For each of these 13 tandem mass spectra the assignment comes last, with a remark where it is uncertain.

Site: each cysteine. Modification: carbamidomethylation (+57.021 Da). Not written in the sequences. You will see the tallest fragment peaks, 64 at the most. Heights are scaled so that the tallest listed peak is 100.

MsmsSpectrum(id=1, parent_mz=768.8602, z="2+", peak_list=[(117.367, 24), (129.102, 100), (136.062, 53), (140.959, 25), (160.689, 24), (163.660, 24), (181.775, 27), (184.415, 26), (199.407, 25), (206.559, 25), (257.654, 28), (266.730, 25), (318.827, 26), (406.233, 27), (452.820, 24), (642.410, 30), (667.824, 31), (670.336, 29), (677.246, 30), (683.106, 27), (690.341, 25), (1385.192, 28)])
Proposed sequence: not identified
Observed mass: 1535.706 Da

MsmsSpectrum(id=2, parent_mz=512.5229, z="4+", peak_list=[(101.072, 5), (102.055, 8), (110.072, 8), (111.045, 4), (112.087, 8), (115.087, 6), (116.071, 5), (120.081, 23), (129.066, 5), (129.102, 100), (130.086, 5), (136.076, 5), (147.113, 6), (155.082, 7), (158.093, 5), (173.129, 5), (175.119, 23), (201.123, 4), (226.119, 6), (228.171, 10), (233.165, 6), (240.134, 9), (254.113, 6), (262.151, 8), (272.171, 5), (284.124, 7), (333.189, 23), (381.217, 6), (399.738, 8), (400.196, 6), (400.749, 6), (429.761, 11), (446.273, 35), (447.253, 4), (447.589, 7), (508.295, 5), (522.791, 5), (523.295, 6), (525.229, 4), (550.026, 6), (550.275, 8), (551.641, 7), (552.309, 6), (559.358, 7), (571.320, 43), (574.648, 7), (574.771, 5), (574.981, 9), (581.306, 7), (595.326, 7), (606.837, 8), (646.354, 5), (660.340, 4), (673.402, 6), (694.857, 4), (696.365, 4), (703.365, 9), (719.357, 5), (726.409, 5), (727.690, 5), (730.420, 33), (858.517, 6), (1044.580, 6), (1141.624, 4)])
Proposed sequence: VKS(+79.97)PSKQAPGEKGNILASR (leaning); alternatively VKSPS(+79.97)KQAPGEKGNILASR (doubtful)
Observed mass: 2046.062 Da
Peak annotations (best match): immonium Q at 101.07, immonium E at 102.06, immonium R-NH3 at 112.09, int. PG at 155.08, y(1)-NH3 at 158.09, y(1) at 175.12, int. APG at 226.12, b(2) at 228.17, y(2) at 262.15, int. PGE at 284.12, y(3) at 333.19, y(11)+++ at 381.22, y(8)++ at 429.76, y(4) at 446.27, y(10)++ at 522.79, y(10)++ isotope at 523.30, y(16)+++ at 551.64, y(5) at 559.36, y(11)++ at 571.32, y(12)++ at 606.84, y(6) at 673.40, y(14)-NH3++ at 726.41, y(7) at 730.42, y(8) at 858.52, y(10) at 1044.58, y(11) at 1141.62

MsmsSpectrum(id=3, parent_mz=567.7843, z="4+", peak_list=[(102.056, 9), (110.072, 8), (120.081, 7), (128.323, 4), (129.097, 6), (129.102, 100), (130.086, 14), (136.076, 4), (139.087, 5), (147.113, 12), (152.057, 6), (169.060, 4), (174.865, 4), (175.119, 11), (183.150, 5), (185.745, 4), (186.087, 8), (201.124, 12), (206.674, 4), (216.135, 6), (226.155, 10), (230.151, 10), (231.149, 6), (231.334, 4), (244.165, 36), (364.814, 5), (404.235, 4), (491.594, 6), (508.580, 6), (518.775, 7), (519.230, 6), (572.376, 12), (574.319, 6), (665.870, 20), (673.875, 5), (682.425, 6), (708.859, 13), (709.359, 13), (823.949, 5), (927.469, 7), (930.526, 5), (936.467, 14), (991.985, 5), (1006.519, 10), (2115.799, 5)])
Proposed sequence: not identified
Observed mass: 2267.108 Da

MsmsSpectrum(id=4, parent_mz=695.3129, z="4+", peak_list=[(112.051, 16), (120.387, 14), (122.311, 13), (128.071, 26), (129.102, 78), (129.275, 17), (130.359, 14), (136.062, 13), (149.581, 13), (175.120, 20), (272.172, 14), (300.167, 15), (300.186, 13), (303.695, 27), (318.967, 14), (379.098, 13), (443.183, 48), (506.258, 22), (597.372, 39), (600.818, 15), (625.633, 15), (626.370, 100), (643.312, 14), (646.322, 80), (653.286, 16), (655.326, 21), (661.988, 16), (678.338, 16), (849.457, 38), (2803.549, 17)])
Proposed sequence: unidentified
Observed mass: 2777.222 Da

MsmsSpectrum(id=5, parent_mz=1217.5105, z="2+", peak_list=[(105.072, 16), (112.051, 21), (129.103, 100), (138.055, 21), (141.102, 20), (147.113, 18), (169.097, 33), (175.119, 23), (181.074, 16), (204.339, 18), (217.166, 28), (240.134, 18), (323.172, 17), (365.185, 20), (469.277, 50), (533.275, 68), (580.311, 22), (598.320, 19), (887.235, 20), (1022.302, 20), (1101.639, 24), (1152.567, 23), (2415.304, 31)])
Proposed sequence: none found
Observed mass: 2433.006 Da

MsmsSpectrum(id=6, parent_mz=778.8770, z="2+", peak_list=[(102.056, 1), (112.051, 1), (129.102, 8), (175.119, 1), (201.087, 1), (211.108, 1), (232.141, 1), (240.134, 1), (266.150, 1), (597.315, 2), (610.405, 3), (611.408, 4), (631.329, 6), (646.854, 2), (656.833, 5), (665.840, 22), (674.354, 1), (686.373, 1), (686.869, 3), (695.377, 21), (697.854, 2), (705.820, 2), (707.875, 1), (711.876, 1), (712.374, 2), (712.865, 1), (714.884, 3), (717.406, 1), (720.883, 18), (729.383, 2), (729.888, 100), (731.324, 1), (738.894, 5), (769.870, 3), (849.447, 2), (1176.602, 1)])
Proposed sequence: not identified
Observed mass: 1555.739 Da

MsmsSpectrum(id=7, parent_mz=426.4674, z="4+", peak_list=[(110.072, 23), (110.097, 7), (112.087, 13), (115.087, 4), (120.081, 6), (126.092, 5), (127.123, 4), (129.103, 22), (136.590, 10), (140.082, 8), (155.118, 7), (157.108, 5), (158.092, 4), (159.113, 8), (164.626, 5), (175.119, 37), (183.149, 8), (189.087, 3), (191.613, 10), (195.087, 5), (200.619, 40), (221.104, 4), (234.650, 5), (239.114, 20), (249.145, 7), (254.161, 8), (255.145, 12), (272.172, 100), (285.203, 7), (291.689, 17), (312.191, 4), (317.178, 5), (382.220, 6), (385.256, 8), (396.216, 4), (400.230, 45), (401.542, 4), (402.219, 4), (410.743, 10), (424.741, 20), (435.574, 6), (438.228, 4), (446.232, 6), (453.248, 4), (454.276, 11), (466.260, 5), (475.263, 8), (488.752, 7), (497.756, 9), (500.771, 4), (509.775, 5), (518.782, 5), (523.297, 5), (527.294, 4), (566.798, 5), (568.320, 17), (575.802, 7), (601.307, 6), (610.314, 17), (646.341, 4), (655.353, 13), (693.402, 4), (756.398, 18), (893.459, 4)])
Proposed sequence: no confident match
Observed mass: 1701.840 Da

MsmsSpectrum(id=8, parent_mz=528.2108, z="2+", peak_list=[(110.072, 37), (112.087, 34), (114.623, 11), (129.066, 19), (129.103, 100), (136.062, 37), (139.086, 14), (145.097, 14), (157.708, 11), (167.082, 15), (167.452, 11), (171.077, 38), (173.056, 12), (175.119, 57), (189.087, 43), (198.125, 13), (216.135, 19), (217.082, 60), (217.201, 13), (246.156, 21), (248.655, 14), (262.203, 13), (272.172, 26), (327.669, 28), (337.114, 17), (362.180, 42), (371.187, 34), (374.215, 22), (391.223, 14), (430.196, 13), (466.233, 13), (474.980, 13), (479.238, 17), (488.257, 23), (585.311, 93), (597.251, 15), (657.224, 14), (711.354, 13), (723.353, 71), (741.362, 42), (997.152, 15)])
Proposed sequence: TDSS(+79.97)PNQAR (fairly confident)
Observed mass: 1054.407 Da
Peak annotations: immonium R-NH3 at 112.09, y(1) at 175.12, a(2) at 189.09, b(2) at 217.08, y(2) at 246.16, y(6)-H3PO4++ at 327.67, y(7)-H3PO4++ at 371.19, y(3) at 374.22, y(4) at 488.26, y(5) at 585.31, y(7)-H3PO4 at 741.36

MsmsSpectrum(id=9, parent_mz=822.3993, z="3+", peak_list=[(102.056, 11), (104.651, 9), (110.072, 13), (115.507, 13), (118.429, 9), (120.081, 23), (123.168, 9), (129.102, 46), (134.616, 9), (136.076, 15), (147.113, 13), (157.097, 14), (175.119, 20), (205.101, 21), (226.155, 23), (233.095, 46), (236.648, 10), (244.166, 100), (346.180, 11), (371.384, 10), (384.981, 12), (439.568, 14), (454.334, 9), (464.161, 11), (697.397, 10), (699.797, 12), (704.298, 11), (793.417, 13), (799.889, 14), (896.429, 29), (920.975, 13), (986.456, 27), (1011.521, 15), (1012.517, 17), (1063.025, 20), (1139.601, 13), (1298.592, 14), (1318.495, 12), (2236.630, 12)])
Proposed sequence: no confident match
Observed mass: 2464.176 Da

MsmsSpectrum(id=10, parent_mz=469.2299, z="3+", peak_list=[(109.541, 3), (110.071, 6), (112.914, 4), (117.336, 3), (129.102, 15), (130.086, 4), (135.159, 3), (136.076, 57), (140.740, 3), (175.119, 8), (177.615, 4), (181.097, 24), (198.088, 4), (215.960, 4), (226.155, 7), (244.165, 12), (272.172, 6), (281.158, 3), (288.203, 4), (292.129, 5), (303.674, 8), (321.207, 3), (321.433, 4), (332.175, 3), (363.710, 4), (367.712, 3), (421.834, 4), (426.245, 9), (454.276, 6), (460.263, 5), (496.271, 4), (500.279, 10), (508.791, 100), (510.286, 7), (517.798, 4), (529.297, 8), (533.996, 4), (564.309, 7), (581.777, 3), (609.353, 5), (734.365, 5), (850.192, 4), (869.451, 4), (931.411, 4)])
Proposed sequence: YQPATRHPS(+79.97)LR (leaning); alternatively YQPAT(+79.97)RHPSLR (doubtful)
Observed mass: 1404.668 Da
Peak annotations (best match): immonium H at 110.07, immonium Y at 136.08, y(1) at 175.12, y(2) at 288.20, b(2) at 292.13, int. PATR at 426.25, y(4)-H3PO4 at 454.28, y(8)-H3PO4++ at 460.26, y(9)-H3PO4++ at 508.79

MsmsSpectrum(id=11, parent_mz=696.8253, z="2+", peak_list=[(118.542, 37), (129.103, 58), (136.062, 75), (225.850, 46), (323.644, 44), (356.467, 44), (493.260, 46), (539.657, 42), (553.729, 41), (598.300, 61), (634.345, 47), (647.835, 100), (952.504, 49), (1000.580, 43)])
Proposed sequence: no confident match
Observed mass: 1391.636 Da

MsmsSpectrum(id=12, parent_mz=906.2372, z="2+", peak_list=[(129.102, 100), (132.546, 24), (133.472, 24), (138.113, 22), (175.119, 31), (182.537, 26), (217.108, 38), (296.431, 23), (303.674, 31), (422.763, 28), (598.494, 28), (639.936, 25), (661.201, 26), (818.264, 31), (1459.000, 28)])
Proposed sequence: unassigned
Observed mass: 1810.460 Da

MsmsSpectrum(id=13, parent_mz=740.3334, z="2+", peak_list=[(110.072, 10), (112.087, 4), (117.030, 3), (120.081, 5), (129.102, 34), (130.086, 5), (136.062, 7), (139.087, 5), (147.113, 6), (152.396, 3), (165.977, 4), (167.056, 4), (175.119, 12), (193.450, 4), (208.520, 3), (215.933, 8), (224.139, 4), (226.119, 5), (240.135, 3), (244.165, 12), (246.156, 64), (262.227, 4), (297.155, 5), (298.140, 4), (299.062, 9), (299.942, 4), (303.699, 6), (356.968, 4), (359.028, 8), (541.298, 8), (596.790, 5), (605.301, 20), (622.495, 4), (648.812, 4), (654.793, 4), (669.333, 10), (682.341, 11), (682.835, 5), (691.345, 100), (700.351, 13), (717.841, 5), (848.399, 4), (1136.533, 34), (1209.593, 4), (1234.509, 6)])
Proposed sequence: unknown
Observed mass: 1478.652 Da

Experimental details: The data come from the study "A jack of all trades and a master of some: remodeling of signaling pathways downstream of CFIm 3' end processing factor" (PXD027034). In terms of species, the sample is from Homo sapiens. The study examines the signalling pathways downstream of the mammalian 3' end processing factor CFIm. Human cell lines with siRNA knockdown or stable overexpression of CFIm25 (NUDT21) or CFIm68 (CPSF6) were profiled by multi-omics, including TMT-labelled proteome and phosphoproteome analysis. These runs are phosphopeptide-enriched TMT pools that each combine several conditions. MS/MS acquired on Q Exactive HF.